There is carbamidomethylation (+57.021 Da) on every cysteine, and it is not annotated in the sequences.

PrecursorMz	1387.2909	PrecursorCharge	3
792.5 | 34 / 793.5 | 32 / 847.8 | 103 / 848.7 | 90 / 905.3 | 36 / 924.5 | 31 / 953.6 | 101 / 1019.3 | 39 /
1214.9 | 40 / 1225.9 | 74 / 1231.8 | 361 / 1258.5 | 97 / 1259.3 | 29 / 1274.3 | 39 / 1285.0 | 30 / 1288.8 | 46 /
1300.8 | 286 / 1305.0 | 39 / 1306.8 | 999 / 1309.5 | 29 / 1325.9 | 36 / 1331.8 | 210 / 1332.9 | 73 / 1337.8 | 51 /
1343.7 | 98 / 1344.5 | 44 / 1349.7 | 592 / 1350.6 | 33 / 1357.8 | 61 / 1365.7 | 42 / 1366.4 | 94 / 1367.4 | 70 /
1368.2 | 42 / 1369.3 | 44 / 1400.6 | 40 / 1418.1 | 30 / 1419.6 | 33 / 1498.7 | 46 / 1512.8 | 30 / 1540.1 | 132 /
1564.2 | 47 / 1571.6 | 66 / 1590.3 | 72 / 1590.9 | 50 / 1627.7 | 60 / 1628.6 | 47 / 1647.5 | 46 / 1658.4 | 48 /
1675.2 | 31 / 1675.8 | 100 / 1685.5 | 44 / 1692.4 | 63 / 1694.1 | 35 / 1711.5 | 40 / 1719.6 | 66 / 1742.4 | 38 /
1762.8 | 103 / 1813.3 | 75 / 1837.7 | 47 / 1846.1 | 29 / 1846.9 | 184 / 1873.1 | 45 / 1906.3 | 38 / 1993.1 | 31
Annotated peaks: 792.5 -> y6, 847.8 -> y14(2+), 953.6 -> y16(2+) or a10, 1258.5 -> y21(2+), 1309.5 -> b13-17, 1331.8 -> y22(2+), 1343.7 -> y36-18(3+) or y36-17(3+), 1349.7 -> y36(3+), 1498.7 -> b15, 1540.1 -> y26(2+), 1571.6 -> b29(2+), 1590.3 -> y27(2+), 1627.7 -> b16-18, 1628.6 -> b16-18 iso1, 1675.2 -> y29(2+), 1694.1 -> y14
Proposed peptides:
1. [Carbamyl]-AEPQPASSGLTDETAFSCCSDPDPSTKDFLLQQTM[Oxidation]LR 30%

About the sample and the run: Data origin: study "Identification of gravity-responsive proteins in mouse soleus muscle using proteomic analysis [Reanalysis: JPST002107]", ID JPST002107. The biological source of the sample is Mus musculus. Peptides were produced with trypsin as the protease. Instrument: LTQ Orbitrap Elite, CID. MS2 resolution: low (0.5 m/z tolerance).